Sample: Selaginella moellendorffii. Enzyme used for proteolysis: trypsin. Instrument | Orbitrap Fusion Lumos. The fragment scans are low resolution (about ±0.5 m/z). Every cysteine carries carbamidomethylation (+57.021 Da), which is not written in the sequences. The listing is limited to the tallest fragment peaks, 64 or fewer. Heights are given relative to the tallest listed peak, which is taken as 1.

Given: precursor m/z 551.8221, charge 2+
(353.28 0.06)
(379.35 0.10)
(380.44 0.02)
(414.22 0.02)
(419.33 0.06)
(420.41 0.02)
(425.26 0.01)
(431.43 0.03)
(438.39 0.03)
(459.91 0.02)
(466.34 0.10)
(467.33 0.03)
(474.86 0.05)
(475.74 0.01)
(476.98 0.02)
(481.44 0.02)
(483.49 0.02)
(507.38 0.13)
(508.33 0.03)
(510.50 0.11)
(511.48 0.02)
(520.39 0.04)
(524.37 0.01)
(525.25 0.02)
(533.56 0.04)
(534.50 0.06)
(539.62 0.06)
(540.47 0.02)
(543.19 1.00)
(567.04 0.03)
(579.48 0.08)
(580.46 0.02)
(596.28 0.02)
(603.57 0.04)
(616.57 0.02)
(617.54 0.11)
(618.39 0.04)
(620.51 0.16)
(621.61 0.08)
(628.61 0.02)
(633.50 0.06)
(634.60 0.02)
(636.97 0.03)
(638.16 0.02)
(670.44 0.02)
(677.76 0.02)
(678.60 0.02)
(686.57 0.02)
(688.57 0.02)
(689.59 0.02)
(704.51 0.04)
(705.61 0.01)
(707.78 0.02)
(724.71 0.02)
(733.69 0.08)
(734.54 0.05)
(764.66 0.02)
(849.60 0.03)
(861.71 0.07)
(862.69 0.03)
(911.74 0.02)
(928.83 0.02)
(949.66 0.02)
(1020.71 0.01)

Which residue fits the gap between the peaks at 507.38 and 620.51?
Subtraction gives 113.13, which matches the residue mass of leucine or isoleucine (L/I) (113.08).

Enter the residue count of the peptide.
Its length is 9 residues.

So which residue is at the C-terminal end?
The residue is arginine (R).

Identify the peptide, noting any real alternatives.
QLQILQGFR (99%)

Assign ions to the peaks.
353.28 -> b3-NH3 | 379.35 -> y3 | 380.44 -> y3 13C | 431.43 -> y7++ | 466.34 -> b4-NH3 | 467.33 -> b4-NH3 13C | 507.38 -> y4 | 508.33 -> y4 13C | 543.19 -> precursor-H2O++ | 579.48 -> b5-NH3 | 580.46 -> b5-NH3 13C | 620.51 -> y5 | 621.61 -> y5 13C | 724.71 -> b6 | 733.69 -> y6 | 861.71 -> y7 | 862.69 -> y7 13C

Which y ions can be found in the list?
y3, y4, y5, y6 and y7.

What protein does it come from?
Pectin acetylesterase (SELMODRAFT_447382, D8SZ00), residues 298 to 306 (shared; other genes: 1).